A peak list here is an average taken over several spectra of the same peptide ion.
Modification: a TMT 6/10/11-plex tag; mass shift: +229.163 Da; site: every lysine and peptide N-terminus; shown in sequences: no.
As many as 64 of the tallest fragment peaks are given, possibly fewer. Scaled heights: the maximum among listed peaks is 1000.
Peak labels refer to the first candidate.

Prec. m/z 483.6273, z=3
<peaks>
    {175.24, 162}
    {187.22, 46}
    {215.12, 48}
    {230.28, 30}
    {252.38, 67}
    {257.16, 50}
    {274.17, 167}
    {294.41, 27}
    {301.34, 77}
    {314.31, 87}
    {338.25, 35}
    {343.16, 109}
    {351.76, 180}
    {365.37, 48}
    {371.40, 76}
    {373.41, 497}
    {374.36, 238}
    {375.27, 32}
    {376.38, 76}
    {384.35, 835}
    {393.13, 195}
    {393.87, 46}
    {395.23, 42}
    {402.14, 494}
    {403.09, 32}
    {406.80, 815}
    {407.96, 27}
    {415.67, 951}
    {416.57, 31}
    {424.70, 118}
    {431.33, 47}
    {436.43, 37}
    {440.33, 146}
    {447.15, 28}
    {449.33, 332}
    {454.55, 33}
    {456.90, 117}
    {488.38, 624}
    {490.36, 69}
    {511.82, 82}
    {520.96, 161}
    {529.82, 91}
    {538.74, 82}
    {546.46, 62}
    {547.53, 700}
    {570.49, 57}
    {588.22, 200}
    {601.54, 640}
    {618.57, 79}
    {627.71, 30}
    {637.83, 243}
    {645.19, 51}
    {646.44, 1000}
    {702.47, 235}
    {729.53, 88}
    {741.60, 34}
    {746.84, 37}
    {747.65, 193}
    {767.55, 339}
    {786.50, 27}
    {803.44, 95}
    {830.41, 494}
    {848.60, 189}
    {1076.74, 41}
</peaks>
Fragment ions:
175.24: y1 +R
274.17: y2 +V
373.41: y3 +V
187.22: y3^2
488.38: y4 +D
601.54: y5 +L
301.34: y5^2
702.47: y6 +T
351.76: y6^2
803.44: y7 +T
402.14: y7^2
490.36: b2 +LF
547.53: b3 +G
646.44: b4 +V
747.65: b5 +T
848.60: b6 +T
424.70: b6^2
1076.74: b8 +LD
538.74: b8^2
637.83: b10^2 +VV
257.16: y2-NH3
786.50: y7-NH3
729.53: b5-H2O
365.37: b5-H2O^2
529.82: b8-H2O^2
618.57: a4
343.16: b1 or y6-H2O^2
Possible identities:
1. LFGVTTLDVVR (prob. 0.99)
Modified residues: only the fixed ones | Elemental formula: C64[13C]4H114N15[15N]O18 | Calculated monoisotopic mass: 1447.8602 Da | Matched intensity: 51% | Backbone bonds with an ion: 9 of 10 | Order taken from the database: L1-F2

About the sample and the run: Organism(s): Zea mays. The fragments were produced by CID. Fragment m/z values are accurate only to about 0.5.